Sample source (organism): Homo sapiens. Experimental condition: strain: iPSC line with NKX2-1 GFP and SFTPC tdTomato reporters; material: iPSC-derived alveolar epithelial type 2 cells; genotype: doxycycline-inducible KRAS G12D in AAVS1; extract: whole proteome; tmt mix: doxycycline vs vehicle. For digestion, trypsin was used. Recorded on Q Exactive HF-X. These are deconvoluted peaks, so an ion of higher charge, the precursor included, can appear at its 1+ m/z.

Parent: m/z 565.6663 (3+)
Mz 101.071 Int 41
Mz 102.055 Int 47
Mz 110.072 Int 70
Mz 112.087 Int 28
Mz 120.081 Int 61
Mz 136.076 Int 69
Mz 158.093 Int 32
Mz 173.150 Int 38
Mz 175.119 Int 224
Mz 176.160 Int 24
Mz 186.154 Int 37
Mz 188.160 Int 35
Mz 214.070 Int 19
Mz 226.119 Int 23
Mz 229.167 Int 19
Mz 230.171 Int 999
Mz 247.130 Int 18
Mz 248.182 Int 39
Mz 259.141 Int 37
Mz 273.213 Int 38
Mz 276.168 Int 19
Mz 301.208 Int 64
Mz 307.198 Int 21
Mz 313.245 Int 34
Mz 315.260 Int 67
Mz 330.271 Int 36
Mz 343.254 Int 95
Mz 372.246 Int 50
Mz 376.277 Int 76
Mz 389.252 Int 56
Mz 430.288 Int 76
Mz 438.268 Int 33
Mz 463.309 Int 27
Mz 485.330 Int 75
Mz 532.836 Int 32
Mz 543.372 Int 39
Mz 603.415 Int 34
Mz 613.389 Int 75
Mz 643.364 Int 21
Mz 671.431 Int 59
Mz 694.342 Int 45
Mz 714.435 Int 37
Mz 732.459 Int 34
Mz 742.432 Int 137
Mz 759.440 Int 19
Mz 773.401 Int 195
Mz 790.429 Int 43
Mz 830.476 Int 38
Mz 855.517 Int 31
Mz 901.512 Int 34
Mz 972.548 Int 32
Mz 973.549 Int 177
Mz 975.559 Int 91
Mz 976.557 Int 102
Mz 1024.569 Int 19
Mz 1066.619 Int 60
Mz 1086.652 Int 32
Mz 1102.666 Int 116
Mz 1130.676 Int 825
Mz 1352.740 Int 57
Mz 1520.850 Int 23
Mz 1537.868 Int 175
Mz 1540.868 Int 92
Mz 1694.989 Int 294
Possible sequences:
1. [TMT6plex]-LSLQYEEAK[TMT6plex]R (almost certain)
Modifications: a TMT 6/10/11-plex tag on the N-terminus and a TMT 6/10/11-plex tag on K9
Molecular formula: C70[13C]8H129N17[15N]2O22
Intensity explained: 40%
Cleavages seen: 7 of 9
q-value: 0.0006
Taxon: Homo sapiens
Neutral mass: 1693.977 Da
Stretches of unproven order: Y5-E6, A8-K9
Fragment ions: {"175.119": "y1 +R", "603.415": "y3 +AK[TMT6plex]", "732.459": "y4 +E", "1024.569": "y6 +YE", "1352.740": "y9 +SLQ", "343.254": "b1 +[TMT6plex]-L", "430.288": "b2 +S", "543.372": "b3 +L", "671.431": "b4 +Q", "158.093": "y1-NH3", "315.260": "a1", "1694.989": "p", "101.071": "imm(Q)", "102.055": "imm(E)", "112.087": "imm(R-NH3)", "136.076": "imm(Y)", "230.171": "whole tag"}